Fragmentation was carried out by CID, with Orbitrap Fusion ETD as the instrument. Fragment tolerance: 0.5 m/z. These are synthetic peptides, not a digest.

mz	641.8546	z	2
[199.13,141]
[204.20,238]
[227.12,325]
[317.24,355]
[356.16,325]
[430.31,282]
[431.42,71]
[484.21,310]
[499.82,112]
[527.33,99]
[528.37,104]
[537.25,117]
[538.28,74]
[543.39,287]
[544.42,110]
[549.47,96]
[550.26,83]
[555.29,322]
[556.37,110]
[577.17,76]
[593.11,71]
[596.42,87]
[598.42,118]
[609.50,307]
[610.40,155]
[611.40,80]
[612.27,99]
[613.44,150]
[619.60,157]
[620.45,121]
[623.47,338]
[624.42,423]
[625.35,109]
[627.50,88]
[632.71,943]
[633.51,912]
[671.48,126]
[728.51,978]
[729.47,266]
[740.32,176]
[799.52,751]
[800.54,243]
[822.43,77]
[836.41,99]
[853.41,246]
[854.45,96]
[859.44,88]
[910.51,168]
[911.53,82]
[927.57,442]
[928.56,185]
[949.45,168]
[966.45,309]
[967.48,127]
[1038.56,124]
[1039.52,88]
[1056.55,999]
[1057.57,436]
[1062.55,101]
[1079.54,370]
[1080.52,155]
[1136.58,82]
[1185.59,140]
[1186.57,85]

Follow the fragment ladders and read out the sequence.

The uncharged mass of the precursor at m/z 641.8546 (2+) is 1281.695 Da.

y fragments, read from the C-terminus, starting with one water and one proton (19.018):
y2 204.20: +185.18 = a gap that fits A + N, or G + K/Q (order open)
y3 317.24: +113.04 = L/I
y4 430.31: +113.07 = L/I
y5 543.39: +113.08 = L/I
y6 671.48: +128.09 = K/Q
y7 728.51: +57.03 = G
y8 799.52: +71.01 = A
y9 927.57: +128.05 = K/Q
y10 1056.55: +128.98 = E
y11 1185.59: +129.04 = E
Remaining mass between the last y ion and MH+: 97.11 = P

The b ladder begins at 1.007 (a proton) and is read from the N-terminus:
b2 227.12: +226.11 = a gap that fits E + P, or L/I + L/I (order open)
b3 356.16: +129.04 = E
b4 484.21: +128.05 = K/Q
b5 555.29: +71.08 = A
b6 612.27: +56.98 = G
b7 740.32: +128.05 = K/Q
b8 853.41: +113.09 = L/I
b9 966.45: +113.04 = L/I
b10 1079.54: +113.09 = L/I
b11 1136.58: +57.04 = G
What is left from the last b ion to MH+ less water: 128.11 = K/Q

The matched sequence, PEEQAGQLLLGK, has a theoretical mass of 1281.693 Da. The ladders do not distinguish L from I or K from Q.

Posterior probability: 99%
Peak identities: 1056.55 (y10), 728.51 (y7), 632.71 (parent-H2O²⁺), 799.52 (y8), 927.57 (y9), 1057.57 (y10 isotope), 1079.54 (b10), 317.24 (y3), 227.12 (b2), 356.16 (b3), 555.29 (b5), 484.21 (b4), 966.45 (b9), 543.39 (y5), 430.31 (y4), 729.47 (y7 isotope), 853.41 (b8), 800.54 (y8 isotope), 204.20 (y2), 928.56 (y9 isotope), 740.32 (b7), 949.45 (b9-NH3), 910.51 (y9-NH3), 1080.52 (b10 isotope), 199.13 (a2), 1185.59 (y11), 967.48 (b9 isotope), 671.48 (y6), 1038.56 (y10-H2O), 537.25 (b5-H2O), 556.37 (b5 isotope), 544.42 (y5 isotope), 1062.55 (b10-NH3), 836.41 (b8-NH3), 527.33 (a5), 612.27 (b6), 854.45 (b8 isotope), 1039.52 (y10-H2O isotope), 1186.57 (y11 isotope), 1136.58 (b11), 911.53 (y9-NH3 isotope), 431.42 (y4 isotope)